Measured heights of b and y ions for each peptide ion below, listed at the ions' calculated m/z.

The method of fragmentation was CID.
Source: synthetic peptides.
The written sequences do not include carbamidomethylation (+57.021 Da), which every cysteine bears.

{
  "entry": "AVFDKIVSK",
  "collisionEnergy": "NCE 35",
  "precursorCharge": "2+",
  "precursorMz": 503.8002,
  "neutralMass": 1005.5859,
  "msms": [[147.11, 1, "y1"], [171.11, 7, "b2"], [234.14, 7, "y2"], [281.16, 1, "b5++"], [287.70, 1, "y5++"], [318.18, 2, "b3"], [333.21, 5, "y3"], [337.70, 1, "b6++"], [345.21, 1, "y6++"], [387.23, 1, "b7++"], [418.75, 100, "y7++"], [433.21, 6, "b4"], [446.30, 5, "y4"], [468.28, 11, "y8++"], [561.30, 2, "b5"], [574.39, 11, "y5"], [674.39, 5, "b6"], [689.42, 16, "y6"], [773.46, 14, "b7"], [836.49, 59, "y7"], [860.49, 5, "b8"], [935.56, 1, "y8"]]
}

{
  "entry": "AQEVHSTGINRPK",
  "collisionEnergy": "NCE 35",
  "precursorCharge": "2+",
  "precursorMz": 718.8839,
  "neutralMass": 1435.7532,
  "msms": [[244.17, 8, "y2"], [329.15, 34, "b3"], [393.24, 1, "y7++"], [400.27, 12, "y3"], [428.21, 13, "b4"], [505.28, 23, "y9++"], [514.31, 17, "y4"], [565.27, 37, "b5"], [597.30, 21, "b11++"], [619.34, 26, "y11++"], [627.39, 10, "y5"], [645.83, 4, "b12++"], [652.30, 24, "b6"], [683.37, 4, "y12++"], [684.42, 39, "y6"], [753.35, 7, "b7"], [785.46, 34, "y7"], [810.37, 3, "b8"], [872.49, 100, "y8"], [923.46, 9, "b9"], [1009.55, 88, "y9"], [1037.50, 5, "b10"], [1108.62, 13, "y10"], [1193.60, 12, "b11"], [1237.66, 9, "y11"], [1290.65, 1, "b12"]]
}

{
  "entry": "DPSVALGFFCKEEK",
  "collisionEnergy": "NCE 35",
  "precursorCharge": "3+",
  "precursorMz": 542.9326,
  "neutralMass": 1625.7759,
  "msms": [[203.10, 1, "y3++"], [213.09, 9, "b2"], [267.15, 1, "y4++"], [276.16, 4, "y2"], [300.12, 4, "b3"], [347.17, 1, "y5++"], [399.19, 3, "b4"], [405.20, 2, "y3"], [420.70, 1, "y6++"], [470.22, 4, "b5"], [494.23, 3, "y7++"], [522.74, 23, "y8++"], [533.29, 6, "y4"], [579.29, 10, "y9++"], [583.31, 3, "b6"], [614.81, 100, "y10++"], [640.33, 2, "b7"], [664.34, 14, "y11++"], [676.32, 4, "b12++"], [693.32, 2, "y5"], [707.86, 77, "y12++"], [740.84, 1, "b13++"], [756.38, 2, "y13++"], [787.40, 1, "b8"], [840.39, 1, "y6"], [934.47, 1, "b9"], [987.46, 1, "y7"], [1044.48, 1, "y8"], [1094.50, 1, "b10"], [1157.57, 1, "y9"], [1222.59, 1, "b11"], [1228.60, 1, "y10"], [1351.64, 1, "b12"]]
}

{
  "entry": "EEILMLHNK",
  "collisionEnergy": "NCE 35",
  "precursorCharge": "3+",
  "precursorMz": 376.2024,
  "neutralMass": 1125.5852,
  "msms": [[131.08, 1, "y2++"], [147.11, 1, "y1"], [199.61, 1, "y3++"], [256.15, 15, "y4++"], [259.09, 1, "b2"], [261.16, 2, "y2"], [321.67, 100, "y5++"], [378.22, 33, "y6++"], [398.21, 3, "y3"], [434.76, 59, "y7++"], [485.26, 1, "b4"], [490.75, 1, "b8++"], [499.28, 1, "y8++"], [511.30, 12, "y4"], [616.30, 1, "b5"], [642.34, 3, "y5"], [729.39, 1, "b6"], [755.42, 1, "y6"]]
}

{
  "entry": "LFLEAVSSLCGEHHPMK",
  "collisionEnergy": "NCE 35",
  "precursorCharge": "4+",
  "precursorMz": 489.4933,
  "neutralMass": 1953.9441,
  "msms": [[147.11, 1, "y1"], [171.43, 1, "y4+++"], [188.11, 1, "y3++"], [217.11, 1, "y5+++"], [260.13, 1, "y6+++"], [261.16, 19, "b2"], [278.15, 1, "y2"], [279.13, 1, "y7+++"], [325.17, 1, "y5++"], [332.48, 1, "y8+++"], [370.17, 1, "y9+++"], [374.24, 3, "b3"], [375.21, 3, "y3"], [399.18, 6, "y10+++"], [418.20, 10, "y7++"], [461.22, 8, "y12+++"], [484.90, 1, "y13+++"], [498.21, 20, "y8++"], [503.29, 2, "b4"], [512.26, 1, "y4"], [527.91, 3, "y14+++"], [554.75, 15, "y9++"], [559.94, 11, "b15+++"], [565.60, 54, "y15+++"], [574.32, 29, "b5"], [598.27, 25, "y10++"], [614.63, 7, "y16+++"], [641.79, 100, "y11++"], [649.32, 1, "y5"], [673.39, 12, "b6"], [691.32, 6, "y12++"], [722.35, 1, "b13++"], [726.84, 20, "y13++"], [760.42, 1, "b7"], [778.37, 1, "y6"], [791.36, 5, "y14++"], [835.39, 1, "y7"], [839.41, 1, "b15++"], [847.46, 2, "b8"], [904.93, 1, "b16++"], [921.44, 1, "y16++"], [960.54, 1, "b9"], [995.42, 1, "y8"], [1177.59, 1, "b11"]]
}

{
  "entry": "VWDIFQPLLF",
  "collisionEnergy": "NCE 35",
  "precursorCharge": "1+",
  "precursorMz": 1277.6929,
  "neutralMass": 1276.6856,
  "msms": [[401.18, 3, "b3"], [489.31, 8, "y4"], [514.27, 3, "b4"], [617.37, 4, "y5"], [661.33, 10, "b5"], [764.43, 1, "y6"], [789.39, 29, "b6"], [877.52, 1, "y7"], [886.45, 2, "b7"], [992.55, 2, "y8"], [999.53, 22, "b8"], [1112.61, 100, "b9"], [1178.62, 1, "y9"]]
}

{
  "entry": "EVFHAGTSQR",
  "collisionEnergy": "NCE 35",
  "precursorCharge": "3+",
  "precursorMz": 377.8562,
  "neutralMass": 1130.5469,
  "msms": [[152.09, 1, "y2++"], [175.12, 6, "y1"], [195.61, 16, "y3++"], [229.12, 6, "b2"], [246.13, 17, "y4++"], [257.13, 1, "b4++"], [274.64, 2, "y5++"], [303.18, 18, "y2"], [310.16, 11, "y6++"], [321.16, 14, "b6++"], [371.68, 74, "b7++"], [390.21, 57, "y3"], [415.20, 1, "b8++"], [452.23, 100, "y8++"], [479.22, 1, "b9++"], [491.26, 25, "y4"], [501.76, 1, "y9++"], [513.25, 2, "b4"], [548.28, 9, "y5"], [584.28, 1, "b5"], [619.32, 6, "y6"], [641.30, 4, "b6"], [756.37, 1, "y7"]]
}

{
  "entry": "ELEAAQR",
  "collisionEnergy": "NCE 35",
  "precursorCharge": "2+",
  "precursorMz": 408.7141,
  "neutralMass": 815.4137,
  "msms": [[175.12, 66, "y1"], [223.13, 8, "y4++"], [243.13, 20, "b2"], [287.65, 26, "y5++"], [303.18, 93, "y2"], [344.19, 22, "y6++"], [372.18, 36, "b3"], [374.21, 100, "y3"], [443.21, 27, "b4"], [445.25, 65, "y4"], [514.25, 18, "b5"], [574.29, 55, "y5"], [642.31, 20, "b6"], [687.38, 11, "y6"]]
}